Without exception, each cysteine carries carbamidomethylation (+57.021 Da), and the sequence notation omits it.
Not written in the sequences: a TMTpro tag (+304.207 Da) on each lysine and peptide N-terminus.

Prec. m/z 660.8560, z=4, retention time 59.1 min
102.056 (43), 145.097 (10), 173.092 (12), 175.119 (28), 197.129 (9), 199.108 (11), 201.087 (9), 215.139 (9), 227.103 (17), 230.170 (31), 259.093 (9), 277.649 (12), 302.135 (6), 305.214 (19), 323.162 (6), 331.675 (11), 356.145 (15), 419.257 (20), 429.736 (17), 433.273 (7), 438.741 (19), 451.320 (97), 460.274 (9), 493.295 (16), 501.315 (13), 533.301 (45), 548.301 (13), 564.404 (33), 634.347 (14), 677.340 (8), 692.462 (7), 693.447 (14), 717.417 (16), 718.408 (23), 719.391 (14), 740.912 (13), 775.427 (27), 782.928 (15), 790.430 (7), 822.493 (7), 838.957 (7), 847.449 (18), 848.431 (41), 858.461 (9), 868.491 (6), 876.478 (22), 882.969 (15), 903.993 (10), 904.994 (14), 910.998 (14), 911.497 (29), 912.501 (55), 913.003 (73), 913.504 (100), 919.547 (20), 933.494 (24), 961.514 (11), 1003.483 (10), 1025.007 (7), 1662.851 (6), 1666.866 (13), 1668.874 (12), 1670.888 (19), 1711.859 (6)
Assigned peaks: 451.320 = y1, 564.404 = y2, 692.462 = y4, 718.408 = y10 2+, 782.928 = y11 2+, 847.449 = y12 2+, 882.969 = y13 2+, 933.494 = y14 2+, 419.257 = b1, 533.301 = b2, 775.427 = b4, 876.478 = b5, 1003.483 = b15 2+, 858.461 = b5-H2O, 634.347 = a3, 302.135 = internal TAE, 102.056 = immonium E, 305.214 = cleaved tag
Likeliest peptide: NNEITAEEITERDEGALK (confidence 0.99)
Chemical formula: C99[13C]14H188N26[15N]4O41; Mass error: +1.9 ppm; Bond coverage: 11 of 17

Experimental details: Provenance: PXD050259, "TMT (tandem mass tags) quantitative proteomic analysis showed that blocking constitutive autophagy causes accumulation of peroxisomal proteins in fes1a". The sample originates from Arabidopsis thaliana. Proteins were subjected to digestion with trypsin. Tandem mass spectra were obtained on Q Exactive HF by means of HCD fragmentation.